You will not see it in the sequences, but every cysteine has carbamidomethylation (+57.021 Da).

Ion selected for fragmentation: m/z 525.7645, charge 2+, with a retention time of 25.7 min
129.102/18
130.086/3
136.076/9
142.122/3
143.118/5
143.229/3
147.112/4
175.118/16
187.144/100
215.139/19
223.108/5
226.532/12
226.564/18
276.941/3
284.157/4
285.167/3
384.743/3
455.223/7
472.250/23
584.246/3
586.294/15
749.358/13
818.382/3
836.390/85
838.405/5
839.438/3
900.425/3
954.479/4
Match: TLSYNPAER
Certainty: very high, 99%
Mods: none
Chemical formula: C45H71N13O16
Precursor error: +0.3 ppm
Cleavages seen: 5 of 8
Residues the ladder does not order: T1-L2, P6-E8
What each peak is: 136.076 is immonium Y; 175.118 is y1; 187.144 is a2; 215.139 is b2; 284.157 is b3-H2O; 455.223 is y4-NH3; 472.250 is y4; 586.294 is y5; 749.358 is y6; 818.382 is y7-H2O; 836.390 is y7

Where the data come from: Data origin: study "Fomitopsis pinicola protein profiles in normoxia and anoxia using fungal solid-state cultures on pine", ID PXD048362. organism=Fomitopsis pinicola. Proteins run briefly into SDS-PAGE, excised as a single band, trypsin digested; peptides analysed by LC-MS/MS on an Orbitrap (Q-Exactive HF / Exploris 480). Cleaved with trypsin. Measurements were performed with Orbitrap Exploris 480 as the instrument.